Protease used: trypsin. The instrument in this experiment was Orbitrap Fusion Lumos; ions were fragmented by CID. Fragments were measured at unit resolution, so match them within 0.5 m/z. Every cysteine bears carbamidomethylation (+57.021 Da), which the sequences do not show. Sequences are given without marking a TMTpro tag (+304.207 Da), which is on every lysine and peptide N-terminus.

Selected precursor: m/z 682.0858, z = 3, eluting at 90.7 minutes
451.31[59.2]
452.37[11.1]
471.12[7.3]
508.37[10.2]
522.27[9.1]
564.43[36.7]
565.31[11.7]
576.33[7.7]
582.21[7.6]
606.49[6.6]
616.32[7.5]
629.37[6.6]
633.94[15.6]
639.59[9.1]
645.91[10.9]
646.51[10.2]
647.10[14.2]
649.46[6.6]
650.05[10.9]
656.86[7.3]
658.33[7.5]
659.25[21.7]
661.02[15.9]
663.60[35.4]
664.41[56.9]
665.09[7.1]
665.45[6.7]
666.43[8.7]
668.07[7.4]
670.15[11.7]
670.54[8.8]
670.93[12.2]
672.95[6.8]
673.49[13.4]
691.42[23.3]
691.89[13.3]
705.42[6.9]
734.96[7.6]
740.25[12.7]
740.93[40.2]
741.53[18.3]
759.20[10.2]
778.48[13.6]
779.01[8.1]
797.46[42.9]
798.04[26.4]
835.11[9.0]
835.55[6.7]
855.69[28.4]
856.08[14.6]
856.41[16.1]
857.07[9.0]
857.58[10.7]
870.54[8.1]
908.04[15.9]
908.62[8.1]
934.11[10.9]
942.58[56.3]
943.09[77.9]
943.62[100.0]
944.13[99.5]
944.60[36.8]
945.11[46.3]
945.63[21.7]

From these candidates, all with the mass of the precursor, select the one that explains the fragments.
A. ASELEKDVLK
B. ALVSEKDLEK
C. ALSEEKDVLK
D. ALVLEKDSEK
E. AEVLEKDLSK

Option C.

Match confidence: 0.99
What each peak is: 451.31 is y_1, 452.37 is y_1 isotope, 564.43 is y_2, 565.31 is y_2 isotope, 576.33 is b_3, 633.94 is b_6++, 663.60 is y_3, 670.54 is y_6++, 691.42 is b_7++, 705.42 is b_4, 734.96 is y_7++, 740.93 is b_8++, 778.48 is y_4 or y_8++, 797.46 is b_9++, 835.11 is y_9++